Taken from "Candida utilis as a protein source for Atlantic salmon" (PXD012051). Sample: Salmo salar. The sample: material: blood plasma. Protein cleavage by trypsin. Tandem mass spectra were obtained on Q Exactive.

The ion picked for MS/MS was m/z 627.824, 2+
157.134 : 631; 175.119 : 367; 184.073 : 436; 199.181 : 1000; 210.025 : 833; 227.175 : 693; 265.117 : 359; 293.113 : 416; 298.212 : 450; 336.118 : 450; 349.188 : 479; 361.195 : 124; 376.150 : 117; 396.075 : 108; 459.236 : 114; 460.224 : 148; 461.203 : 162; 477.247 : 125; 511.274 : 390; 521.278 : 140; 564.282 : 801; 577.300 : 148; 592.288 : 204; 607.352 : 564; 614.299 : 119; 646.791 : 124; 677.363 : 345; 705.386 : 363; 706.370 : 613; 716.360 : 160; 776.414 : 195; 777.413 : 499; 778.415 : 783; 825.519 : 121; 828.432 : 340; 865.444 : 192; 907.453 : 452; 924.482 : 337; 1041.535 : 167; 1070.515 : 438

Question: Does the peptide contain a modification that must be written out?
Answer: No, nothing to report.

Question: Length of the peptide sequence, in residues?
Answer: It contains 11 residues.

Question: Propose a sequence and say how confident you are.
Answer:
1) ALYETISQAMK - 99%

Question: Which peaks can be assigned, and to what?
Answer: 157.134 -> a2; 349.188 -> y3; 459.236 -> y4-H2O; 460.224 -> y4-NH3; 477.247 -> y4; 564.282 -> y5; 677.363 -> y6; 778.415 -> y7; 907.453 -> y8; 1070.515 -> y9

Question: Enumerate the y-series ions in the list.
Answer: y3, y4, y5, y6, y7, y8 and y9.

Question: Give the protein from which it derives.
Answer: Apolipoprotein A-I isoform X1 (LOC100136573, A0A1S3NQ06), residues 251 to 261; number of other genes with the same peptide: 1.

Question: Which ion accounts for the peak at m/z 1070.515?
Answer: mz=1070.515; ion=y9; description=the last 9 residues (YETISQAMK), charge 1+